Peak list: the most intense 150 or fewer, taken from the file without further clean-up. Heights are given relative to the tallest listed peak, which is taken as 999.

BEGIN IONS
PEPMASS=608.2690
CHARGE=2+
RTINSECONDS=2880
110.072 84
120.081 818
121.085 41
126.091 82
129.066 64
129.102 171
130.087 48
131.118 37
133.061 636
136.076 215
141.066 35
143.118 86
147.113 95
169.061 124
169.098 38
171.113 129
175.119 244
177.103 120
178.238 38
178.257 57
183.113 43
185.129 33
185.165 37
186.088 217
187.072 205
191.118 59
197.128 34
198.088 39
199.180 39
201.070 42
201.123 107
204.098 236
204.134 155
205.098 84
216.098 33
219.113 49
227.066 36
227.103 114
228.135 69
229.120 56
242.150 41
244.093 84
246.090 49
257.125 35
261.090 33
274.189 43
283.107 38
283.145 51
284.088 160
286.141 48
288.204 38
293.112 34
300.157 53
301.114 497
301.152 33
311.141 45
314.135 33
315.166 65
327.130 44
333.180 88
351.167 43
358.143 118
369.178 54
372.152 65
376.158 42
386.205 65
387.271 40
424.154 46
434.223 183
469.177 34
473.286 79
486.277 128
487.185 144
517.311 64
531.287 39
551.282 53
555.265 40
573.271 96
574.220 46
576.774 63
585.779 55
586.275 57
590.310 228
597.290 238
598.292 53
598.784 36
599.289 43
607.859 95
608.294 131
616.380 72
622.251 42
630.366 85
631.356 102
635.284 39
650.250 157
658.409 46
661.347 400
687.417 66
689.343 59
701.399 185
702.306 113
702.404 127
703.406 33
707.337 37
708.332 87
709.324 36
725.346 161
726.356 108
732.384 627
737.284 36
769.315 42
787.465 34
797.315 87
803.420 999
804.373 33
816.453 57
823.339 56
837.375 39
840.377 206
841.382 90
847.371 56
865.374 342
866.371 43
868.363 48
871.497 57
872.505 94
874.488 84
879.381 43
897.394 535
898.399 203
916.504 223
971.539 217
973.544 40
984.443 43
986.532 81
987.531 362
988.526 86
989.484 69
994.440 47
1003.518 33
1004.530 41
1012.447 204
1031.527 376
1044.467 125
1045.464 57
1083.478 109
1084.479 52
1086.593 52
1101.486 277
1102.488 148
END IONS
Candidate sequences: {"KSPEMEYFAN": "99%"}
PTMs: none
Chemical formula: C54H78N12O18S
Calculated mass: 1214.5278 Da
Neutral mass: 1214.523 Da
Cleavage: one end was not made by the enzyme
Stretches of unproven order: K1-M5, E6-Y7
Annotation:
y1 133.061
y2 204.098
y3 351.167
b5 573.271
b7 865.374
b8 1012.447
b9 1083.478
y2-H2O 186.088
y2-NH3 187.072
b5-H2O 555.265
b7-H2O 847.371
b8-H2O 994.440
SPE internal 314.135
PEM internal 358.143
MEY internal 424.154
PEME internal 487.185
PEMEY internal 650.250
PEMEYF internal 797.315
immonium F 120.081
immonium Y 136.076
immonium F isotope 121.085
b7 isotope 866.371
b9 isotope 1084.479

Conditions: Source species: Moorella thermoacetica ATCC 39073. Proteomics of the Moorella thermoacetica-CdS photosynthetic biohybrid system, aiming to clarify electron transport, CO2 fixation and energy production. Sample details: strain: ATCC 39073. The proteins were cleaved with trypsin. The spectra come from Orbitrap Fusion Lumos, and fragmentation was by HCD.